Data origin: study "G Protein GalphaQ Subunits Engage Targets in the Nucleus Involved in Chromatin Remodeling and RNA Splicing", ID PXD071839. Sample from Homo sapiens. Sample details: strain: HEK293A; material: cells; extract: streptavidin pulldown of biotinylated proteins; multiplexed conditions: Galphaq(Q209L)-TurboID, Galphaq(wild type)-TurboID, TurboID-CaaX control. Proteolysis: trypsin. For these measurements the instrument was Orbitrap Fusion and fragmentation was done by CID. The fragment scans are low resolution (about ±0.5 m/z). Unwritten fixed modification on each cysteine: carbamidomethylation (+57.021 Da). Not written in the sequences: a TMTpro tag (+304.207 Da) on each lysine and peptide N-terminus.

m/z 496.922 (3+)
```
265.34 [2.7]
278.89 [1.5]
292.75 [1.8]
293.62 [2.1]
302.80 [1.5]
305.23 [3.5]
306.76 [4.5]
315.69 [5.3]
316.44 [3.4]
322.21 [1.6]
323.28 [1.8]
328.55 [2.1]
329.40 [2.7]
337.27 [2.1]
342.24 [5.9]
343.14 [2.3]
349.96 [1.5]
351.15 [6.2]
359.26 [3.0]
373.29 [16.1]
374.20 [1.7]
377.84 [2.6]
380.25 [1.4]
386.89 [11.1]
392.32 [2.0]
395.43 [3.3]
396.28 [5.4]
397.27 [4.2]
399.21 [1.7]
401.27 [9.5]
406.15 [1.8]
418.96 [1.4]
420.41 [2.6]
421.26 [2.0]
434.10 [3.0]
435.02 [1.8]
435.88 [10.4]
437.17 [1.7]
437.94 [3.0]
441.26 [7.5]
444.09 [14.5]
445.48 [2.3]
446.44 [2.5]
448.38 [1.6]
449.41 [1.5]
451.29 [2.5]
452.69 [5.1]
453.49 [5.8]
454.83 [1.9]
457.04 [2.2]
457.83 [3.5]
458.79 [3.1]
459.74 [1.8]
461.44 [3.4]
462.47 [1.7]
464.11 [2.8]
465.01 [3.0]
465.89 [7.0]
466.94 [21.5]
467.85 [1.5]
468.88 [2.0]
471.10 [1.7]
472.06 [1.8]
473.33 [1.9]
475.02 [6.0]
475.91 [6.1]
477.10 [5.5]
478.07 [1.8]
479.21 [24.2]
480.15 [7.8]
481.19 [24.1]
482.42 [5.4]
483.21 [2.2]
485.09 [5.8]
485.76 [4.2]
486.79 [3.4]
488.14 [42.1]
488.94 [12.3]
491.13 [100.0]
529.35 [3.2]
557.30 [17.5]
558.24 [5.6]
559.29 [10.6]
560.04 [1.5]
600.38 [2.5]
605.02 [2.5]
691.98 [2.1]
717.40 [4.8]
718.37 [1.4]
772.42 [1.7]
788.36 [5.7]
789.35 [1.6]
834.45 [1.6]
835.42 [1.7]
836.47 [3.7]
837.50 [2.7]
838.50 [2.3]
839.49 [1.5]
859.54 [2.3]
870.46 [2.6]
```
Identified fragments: y3 at 373.29, y5 at 557.30, y6 at 717.40, y7 at 788.36, y8 at 859.54, y9++ at 481.19, b2 at 529.35, b5++ at 386.89, b6++ at 466.94, precursor-H2O+++ at 491.13, y3 iso1 at 374.20, y5 iso1 at 558.24, y6 iso1 at 718.37, y7 iso1 at 789.35
Candidates:
1. SHTAACPSTPR (strong, 95%)
Modifications: only the fixed ones
Calculated monoisotopic mass: 1487.7476 Da
From protein: E3 ubiquitin-protein ligase RNF19B (RNF19B, Q6ZMZ0)
Organism: Homo sapiens
Residues whose order the peaks leave open: S1-H2, P7-S8, T9-R11